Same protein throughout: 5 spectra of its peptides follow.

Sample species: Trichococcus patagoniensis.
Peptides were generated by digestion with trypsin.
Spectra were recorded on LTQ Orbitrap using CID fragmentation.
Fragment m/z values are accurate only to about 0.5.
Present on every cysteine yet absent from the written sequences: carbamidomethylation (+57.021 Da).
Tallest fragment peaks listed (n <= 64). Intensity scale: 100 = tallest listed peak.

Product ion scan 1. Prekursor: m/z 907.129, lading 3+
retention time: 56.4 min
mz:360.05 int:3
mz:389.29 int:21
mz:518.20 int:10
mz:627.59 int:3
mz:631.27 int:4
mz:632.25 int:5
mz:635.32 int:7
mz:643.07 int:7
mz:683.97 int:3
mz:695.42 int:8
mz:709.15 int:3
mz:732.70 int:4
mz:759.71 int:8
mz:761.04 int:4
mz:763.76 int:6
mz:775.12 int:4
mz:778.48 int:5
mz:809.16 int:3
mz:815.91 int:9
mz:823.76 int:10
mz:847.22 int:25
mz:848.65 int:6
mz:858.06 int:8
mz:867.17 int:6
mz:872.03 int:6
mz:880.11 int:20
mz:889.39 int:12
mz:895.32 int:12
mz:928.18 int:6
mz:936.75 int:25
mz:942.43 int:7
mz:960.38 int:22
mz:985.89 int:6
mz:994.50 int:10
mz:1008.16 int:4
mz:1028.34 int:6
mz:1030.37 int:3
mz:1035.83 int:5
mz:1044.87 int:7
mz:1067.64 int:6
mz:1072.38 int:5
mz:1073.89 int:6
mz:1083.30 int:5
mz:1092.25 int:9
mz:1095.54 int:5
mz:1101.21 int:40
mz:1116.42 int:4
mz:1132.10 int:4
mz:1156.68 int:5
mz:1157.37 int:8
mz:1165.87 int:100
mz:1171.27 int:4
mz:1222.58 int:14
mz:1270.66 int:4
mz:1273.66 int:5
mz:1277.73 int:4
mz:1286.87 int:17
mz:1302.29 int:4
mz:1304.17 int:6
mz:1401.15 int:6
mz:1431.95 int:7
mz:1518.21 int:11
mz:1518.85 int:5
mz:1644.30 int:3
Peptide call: GGICVGVKGDEVVFNDIIDTLENQK, very strong
What each peak is: {"y3": 389.29, "y4": 518.20, "y5": 631.27, "y13^2": 775.12, "b16^2": 823.76, "y7": 847.22, "y15-H2O^2 or b17^2": 880.11, "y15^2": 889.39, "b18^2": 936.75, "y8-H2O": 942.43, "y8": 960.38, "b19^2": 994.50, "b20^2": 1044.87, "b11": 1072.38, "b21^2": 1101.21, "b22^2": 1165.87, "b13": 1270.66, "b24^2": 1286.87}

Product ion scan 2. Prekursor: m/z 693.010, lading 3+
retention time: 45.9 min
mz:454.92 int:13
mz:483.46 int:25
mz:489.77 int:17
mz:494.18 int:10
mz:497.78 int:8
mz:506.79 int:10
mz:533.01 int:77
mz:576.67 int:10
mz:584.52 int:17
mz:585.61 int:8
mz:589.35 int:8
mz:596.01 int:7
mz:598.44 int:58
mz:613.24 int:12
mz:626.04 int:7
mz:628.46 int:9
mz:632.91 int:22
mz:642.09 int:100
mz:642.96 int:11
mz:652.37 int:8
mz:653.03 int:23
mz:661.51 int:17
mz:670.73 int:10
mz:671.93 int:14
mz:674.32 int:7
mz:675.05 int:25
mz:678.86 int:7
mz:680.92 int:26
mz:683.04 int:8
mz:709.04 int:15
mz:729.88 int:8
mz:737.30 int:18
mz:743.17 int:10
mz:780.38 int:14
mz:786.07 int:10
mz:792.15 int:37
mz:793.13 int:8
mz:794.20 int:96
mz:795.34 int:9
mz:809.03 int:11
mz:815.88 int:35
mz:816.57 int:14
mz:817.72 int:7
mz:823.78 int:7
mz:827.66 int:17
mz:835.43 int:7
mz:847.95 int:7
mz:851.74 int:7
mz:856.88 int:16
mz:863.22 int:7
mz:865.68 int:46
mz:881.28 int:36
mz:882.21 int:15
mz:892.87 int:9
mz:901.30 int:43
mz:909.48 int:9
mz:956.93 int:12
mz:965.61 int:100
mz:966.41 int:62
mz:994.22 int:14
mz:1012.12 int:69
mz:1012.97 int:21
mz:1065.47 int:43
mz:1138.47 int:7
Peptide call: HTIIMLAEGVMSGNEFAEK, very strong
What each peak is: {"y4": 494.18, "y9-H2O^2": 497.78, "y9^2": 506.79, "b10^2": 533.01, "b12^2": 642.09, "b13^2": 670.73, "y6": 737.30, "b7": 780.38, "b15^2": 792.15, "y7": 794.20, "y7+i": 795.34, "b16-H2O^2": 856.88, "b16^2": 865.68, "y8": 881.28, "y8+i": 882.21, "b17^2": 901.30, "b8": 909.48, "b18-H2O^2": 956.93, "b18^2": 965.61, "b10": 1065.47}

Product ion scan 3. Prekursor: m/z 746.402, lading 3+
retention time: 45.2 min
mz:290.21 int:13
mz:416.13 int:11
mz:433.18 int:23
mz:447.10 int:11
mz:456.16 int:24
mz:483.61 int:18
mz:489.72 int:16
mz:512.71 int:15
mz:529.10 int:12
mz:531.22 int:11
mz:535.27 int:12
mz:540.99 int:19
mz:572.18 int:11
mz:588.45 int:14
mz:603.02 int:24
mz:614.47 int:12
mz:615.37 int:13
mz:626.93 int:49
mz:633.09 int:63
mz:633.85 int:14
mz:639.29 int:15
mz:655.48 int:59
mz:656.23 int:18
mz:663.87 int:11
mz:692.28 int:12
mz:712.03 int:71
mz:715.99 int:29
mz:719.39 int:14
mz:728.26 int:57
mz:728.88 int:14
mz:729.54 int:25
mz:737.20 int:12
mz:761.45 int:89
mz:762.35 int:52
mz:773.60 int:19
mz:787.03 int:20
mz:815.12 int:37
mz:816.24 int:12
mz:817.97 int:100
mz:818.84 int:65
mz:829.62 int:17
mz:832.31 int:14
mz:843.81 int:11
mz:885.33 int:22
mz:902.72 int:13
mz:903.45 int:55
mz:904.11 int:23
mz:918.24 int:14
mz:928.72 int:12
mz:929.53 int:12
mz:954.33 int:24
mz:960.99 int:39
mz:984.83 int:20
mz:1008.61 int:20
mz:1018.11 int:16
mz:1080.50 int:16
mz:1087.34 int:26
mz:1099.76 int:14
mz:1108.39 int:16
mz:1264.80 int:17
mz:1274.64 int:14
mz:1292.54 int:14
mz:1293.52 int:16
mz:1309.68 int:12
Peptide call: FGIDGLIVIGGDGSYRGGAALTK, very strong
What each peak is: {"b6": 603.02, "y13^2": 626.93, "y14^2": 655.48, "y15^2": 712.03, "b7": 715.99, "y16^2": 761.45, "b8": 815.12, "b8+i": 816.24, "y17^2": 817.97, "y19^2": 902.72, "b19^2": 903.45, "y9-H2O": 918.24, "y20^2": 960.99, "y11": 1080.50}

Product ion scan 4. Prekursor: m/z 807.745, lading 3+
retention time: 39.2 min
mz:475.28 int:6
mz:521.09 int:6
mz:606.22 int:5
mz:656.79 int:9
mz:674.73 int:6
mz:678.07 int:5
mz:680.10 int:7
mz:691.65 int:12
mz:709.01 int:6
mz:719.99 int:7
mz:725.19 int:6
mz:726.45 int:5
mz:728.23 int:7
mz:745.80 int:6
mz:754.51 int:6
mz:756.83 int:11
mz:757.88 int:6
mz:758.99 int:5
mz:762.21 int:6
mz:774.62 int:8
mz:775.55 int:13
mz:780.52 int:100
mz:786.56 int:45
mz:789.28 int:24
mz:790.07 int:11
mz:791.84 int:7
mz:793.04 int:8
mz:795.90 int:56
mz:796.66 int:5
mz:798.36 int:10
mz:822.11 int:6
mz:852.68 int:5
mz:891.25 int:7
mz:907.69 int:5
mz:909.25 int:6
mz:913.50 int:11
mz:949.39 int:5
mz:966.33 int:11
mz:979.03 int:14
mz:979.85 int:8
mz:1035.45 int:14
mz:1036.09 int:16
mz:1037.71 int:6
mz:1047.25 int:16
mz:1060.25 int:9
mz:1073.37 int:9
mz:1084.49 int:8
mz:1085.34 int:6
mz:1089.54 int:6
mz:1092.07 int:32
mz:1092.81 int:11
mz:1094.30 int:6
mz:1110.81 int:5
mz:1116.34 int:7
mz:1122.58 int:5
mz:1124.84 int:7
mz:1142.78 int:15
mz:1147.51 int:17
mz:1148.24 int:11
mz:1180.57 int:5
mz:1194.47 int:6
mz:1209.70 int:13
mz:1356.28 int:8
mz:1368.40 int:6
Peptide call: HTIIMLAEGVM(+15.99)SGNEFAEKLSK, very strong
What each peak is: {"y4": 475.28, "y14^2": 756.83, "b7": 780.52, "b8-H2O": 891.25, "y17^2": 913.50, "b9": 966.33, "y18^2": 979.03, "y19^2": 1035.45, "y20^2": 1092.07, "b20^2": 1094.30, "y10": 1122.58, "y21^2": 1142.78, "b11-H2O": 1194.47, "y11": 1209.70, "y12 or b13": 1356.28}

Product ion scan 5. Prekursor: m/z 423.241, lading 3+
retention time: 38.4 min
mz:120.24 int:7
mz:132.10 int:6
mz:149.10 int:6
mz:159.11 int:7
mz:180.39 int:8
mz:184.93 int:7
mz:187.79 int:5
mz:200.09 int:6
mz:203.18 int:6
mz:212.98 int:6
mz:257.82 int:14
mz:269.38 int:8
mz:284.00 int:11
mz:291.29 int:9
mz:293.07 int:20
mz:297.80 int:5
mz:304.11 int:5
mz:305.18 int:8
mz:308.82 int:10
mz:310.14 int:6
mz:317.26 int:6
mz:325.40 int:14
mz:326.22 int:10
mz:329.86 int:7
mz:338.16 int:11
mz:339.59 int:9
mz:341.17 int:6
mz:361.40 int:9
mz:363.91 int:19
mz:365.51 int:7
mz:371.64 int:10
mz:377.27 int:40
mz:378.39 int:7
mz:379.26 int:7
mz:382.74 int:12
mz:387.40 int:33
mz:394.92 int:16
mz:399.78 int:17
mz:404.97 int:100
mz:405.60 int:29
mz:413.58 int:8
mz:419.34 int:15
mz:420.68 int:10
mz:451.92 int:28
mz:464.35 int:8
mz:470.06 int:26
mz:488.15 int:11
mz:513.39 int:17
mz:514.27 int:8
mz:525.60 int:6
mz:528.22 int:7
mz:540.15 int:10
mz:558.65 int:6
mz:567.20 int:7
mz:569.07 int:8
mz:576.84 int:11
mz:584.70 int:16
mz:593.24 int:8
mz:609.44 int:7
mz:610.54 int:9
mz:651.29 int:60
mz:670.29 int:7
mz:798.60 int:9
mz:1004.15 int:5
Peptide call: VLGSIFGYNAVK, very strong
What each peak is: {"imm. F": 120.24, "y3^2": 159.11, "b2": 212.98, "y5^2": 297.80, "y3": 317.26, "b7^2": 338.16, "y7^2": 399.78, "b8^2": 419.34, "y10^2": 528.22, "y11^2": 584.70, "y6": 651.29, "y7": 798.60}

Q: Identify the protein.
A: ATP-dependent 6-phosphofructokinase (pfkA, A0A2T5ILH8).

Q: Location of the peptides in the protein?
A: FGIDGLIVIGGDGSYRGGAALTK (92-114), HTIIMLAEGVMSGNEFAEK (215-233), HTIIMLAEGVMSGNEFAEKLSK (215-236), VLGSIFGYNAVK (262-273), GGICVGVKGDEVVFNDIIDTLENQK (280-304).

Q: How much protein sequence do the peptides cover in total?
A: 82/320 residues (26%).